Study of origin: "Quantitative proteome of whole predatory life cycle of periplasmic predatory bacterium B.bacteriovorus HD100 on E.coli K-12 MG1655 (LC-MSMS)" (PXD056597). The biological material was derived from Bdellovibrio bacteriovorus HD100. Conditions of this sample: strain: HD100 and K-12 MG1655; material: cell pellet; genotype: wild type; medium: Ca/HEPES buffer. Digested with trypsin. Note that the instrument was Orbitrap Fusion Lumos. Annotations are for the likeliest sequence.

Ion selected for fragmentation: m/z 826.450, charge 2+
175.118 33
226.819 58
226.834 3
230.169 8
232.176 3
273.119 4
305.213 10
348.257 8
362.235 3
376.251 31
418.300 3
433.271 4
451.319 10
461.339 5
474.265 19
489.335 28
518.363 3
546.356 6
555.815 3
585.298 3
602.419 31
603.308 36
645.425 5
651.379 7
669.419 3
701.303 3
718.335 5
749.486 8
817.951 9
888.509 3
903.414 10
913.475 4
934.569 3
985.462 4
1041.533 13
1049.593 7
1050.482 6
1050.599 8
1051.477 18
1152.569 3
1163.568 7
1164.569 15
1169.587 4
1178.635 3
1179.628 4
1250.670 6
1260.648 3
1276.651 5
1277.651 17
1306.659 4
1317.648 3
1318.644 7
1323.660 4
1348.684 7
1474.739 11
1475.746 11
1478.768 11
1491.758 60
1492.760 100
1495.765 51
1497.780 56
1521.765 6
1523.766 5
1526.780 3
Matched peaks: 175.118 (y1 +R), 474.265 (y4 +AID), 603.308 (y5 +E), 718.335 (y6 +D), 903.414 (y8 +GQ), 1050.482 (y9 +F), 1163.568 (y10 +I), 1276.651 (y11 +L), 376.251 (b1 +(+304.21)-A), 489.335 (b2 +L), 602.419 (b3 +I), 749.486 (b4 +F), 934.569 (b6 +GQ), 1049.593 (b7 +D), 1178.635 (b8 +E), 273.119 (y2-NH3), 585.298 (y5-H2O), 701.303 (y6-NH3), 348.257 (a1), 461.339 (a2), 305.213 (intact tag), 1050.599 (b7 isotope), 1179.628 (b8 isotope)
Interpretation: (+304.21)-ALIFGQDEAIDR - high, 99%
Formula: C67[13C]7H119N17[15N]2O23
Calculated monoisotopic mass: 1650.8902 Da
Cleavages seen: 8 of 11
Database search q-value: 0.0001
Source protein: ATP-dependent Clp protease subunit (clpA, Q6MNG8)
Taxon: Bdellovibrio bacteriovorus
Probable co-eluting peptide: (+304.21)-AGIVGADGQTHQGAFDLSYLR (3+), giving 433.271 (b2), 546.356 (b3), 645.425 (b4), 651.379 (y5), 888.509 (b7), 913.475 (y7), 1041.533 (y9), 1169.587 (y10), 1306.659 (y11)